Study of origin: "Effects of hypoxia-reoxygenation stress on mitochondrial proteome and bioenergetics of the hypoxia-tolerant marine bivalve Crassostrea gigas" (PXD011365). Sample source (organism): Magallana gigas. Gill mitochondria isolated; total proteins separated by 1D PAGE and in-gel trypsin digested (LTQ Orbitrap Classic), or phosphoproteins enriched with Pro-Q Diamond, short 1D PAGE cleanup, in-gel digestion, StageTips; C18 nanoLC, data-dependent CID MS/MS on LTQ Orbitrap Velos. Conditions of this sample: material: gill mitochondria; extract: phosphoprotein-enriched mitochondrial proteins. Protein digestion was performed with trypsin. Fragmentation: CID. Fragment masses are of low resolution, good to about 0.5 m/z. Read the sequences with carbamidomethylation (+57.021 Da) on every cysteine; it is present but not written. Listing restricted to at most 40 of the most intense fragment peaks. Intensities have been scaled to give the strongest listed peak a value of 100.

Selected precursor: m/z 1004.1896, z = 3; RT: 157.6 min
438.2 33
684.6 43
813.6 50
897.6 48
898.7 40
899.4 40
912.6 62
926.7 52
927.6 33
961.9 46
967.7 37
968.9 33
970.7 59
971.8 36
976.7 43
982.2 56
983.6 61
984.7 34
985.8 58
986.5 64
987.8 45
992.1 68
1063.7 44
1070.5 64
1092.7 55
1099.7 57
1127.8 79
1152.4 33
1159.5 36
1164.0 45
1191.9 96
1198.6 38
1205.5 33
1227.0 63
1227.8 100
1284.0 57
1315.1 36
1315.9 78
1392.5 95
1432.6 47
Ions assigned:
- 438.2: y4
- 684.6: y6 +FV
- 813.6: y7 +E
- 912.6: y8 +V
- 983.6: y9 +A
- 1070.5: y10 +S
- 1198.6: y11 +Q
- 1063.7: y19^2+
- 1127.8: y21^2+ +AG
- 1191.9: y23^2+ +GA
- 1227.0: y24^2+ +A
- 1284.0: y25^2+ +I
- 1392.5: y27^2+ +GC
- 970.7: b19^2+
- 1164.0: b23^2+
- 1315.1: b26^2+ +FVG
- 1432.6: b28^2+ +YA
- 984.7: y9 isotope
Proposed sequence: ILGCIAGAAGDLLDKLETQSAVEFVGYAK with an M+1 precursor (tentative, 45%); alternatively ILGCIAGAAGDLLDKLETQ[+0.9840]SAVEFVGYAK (speculative, 25%); alternatively another sequence or form (speculative, 30%)
Neutral mass: 3009.547 Da (M+1 peak)